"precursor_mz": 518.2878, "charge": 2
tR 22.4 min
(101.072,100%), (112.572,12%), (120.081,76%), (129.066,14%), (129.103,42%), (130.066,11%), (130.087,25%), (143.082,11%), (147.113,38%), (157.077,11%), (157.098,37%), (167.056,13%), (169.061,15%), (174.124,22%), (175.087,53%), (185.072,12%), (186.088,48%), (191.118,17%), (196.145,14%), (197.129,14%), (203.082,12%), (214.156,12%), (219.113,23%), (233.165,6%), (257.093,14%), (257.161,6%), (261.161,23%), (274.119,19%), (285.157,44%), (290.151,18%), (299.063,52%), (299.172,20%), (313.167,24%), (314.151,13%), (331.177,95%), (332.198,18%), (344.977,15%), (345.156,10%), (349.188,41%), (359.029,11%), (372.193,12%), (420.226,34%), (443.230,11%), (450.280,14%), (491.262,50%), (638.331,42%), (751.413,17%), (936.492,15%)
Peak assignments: y1 (147.113), y2 (349.188), y3 (420.226), y4 (491.262), y5 (638.331), y6 (751.413), y8 (936.492), b2 (157.098), b3 (285.157), y1-NH3 (130.087), y2-H2O (331.177), a2 (129.103), a3 (257.161), internal FAA (290.151), internal GQI (299.172), internal IFA (332.198), internal AAW(ox) (345.156), immonium Q (101.072), immonium F (120.081)
First choice: VGQIFAAW(ox)K
ID confidence: 90%
Calculated monoisotopic mass: 1034.5549 Da
Cleavages seen: 8 of 8
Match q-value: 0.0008
Precursor neutral mass: 1034.561 Da

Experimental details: This sample is of Homo sapiens origin. Experimental condition: material: articular cartilage; extract: deep zone. Protease: trypsin. Spectrometer: Q Exactive.